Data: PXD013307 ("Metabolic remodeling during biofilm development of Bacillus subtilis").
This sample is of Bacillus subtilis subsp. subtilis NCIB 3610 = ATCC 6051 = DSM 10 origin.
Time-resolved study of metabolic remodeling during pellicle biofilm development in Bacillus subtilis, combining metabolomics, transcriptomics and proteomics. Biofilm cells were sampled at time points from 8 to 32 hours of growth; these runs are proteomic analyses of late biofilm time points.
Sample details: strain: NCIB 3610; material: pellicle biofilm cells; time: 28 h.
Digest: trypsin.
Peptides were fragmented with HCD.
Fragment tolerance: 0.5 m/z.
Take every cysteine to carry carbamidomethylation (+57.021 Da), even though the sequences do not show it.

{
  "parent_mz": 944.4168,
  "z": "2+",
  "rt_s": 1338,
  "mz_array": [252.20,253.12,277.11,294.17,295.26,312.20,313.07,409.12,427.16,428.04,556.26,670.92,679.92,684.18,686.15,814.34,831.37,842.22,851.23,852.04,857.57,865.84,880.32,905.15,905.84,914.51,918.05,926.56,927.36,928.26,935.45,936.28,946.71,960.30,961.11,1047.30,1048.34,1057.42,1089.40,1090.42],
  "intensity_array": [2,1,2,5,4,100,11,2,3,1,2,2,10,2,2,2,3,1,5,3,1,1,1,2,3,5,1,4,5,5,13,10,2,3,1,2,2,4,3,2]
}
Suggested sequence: GEGNGDRIEEFQEDHR
ID confidence: 99%
Alternatives: none
Formula: C76H114N26O31
Calculated monoisotopic mass: 1886.8143 Da
Precursor mass error: +2.5 ppm
Share of listed intensity explained: 65%
Protein: Uncharacterized protein YhfF (yhfF, O07604)
Order taken from the database: G1-D6, Q12-E13, H15-R16
Assigned peaks: y2 312.20, y3 427.16, y5 684.18, y6 831.37, y7 960.30, y8 1089.40, y10²⁺ 679.92, b7 686.15, b10 1057.42, y2-H2O 294.17, precursor-H2O²⁺ 935.45, y3 M+1 428.04, y7 M+1 961.11, y8 M+1 1090.42